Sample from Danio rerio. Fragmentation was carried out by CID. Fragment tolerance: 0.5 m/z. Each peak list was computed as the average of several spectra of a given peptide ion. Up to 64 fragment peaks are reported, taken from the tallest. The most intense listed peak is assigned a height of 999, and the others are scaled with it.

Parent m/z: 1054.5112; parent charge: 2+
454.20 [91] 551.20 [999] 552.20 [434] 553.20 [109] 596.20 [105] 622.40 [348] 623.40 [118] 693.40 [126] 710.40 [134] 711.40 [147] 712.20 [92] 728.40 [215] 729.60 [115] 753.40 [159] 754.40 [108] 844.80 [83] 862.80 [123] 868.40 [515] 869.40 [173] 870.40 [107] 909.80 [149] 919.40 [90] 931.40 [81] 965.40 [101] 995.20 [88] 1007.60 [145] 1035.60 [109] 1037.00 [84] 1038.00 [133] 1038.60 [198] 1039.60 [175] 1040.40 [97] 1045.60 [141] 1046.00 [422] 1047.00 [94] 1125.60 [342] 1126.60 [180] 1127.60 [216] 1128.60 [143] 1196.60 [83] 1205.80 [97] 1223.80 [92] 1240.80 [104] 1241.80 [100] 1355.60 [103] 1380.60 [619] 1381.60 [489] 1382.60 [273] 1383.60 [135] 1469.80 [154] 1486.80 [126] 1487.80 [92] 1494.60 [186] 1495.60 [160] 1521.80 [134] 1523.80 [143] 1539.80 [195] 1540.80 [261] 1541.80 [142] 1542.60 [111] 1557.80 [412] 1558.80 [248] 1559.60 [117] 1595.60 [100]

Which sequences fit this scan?
1. VTAIQTNPSASGIDMAPC(cam)FK (prob. 0.99)

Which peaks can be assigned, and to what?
{"y4": 551.20, "y13": 1380.60, "y7": 868.40, "y13 M+1": 1381.60, "y4 M+1": 552.20, "parent-H2O++": 1046.00, "b16": 1557.80, "y5": 622.40, "y10": 1125.60, "b16-NH3": 1540.80, "b16 M+1": 1558.80, "b12": 1127.60, "b7": 728.40, "y9": 1038.60, "b16-H2O": 1539.80, "y14": 1494.60, "y10 M+1": 1126.60, "y7 M+1": 869.40, "y14 M+1": 1495.60, "y6": 753.40, "b15-NH3": 1469.80, "b7-NH3": 711.40, "b12 M+1": 1128.60, "b16-NH3 M+1": 1541.80, "b7-H2O": 710.40, "b15": 1486.80, "y5 M+1": 623.40, "b7 M+1": 729.60, "b13": 1240.80, "b14": 1355.60, "b10-H2O": 965.40, "b13 M+1": 1241.80, "y15": 1595.60, "b15 M+1": 1487.80, "y3": 454.20, "y11": 1196.60}

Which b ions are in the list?
b7, b12, b13, b14, b15 and b16.

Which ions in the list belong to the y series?
y3, y4, y5, y6, y7, y9, y10, y11, y13, y14 and y15.

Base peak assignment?
That's y4 at m/z 551.20, in other words the last 4 residues (PCFK), charge 1+.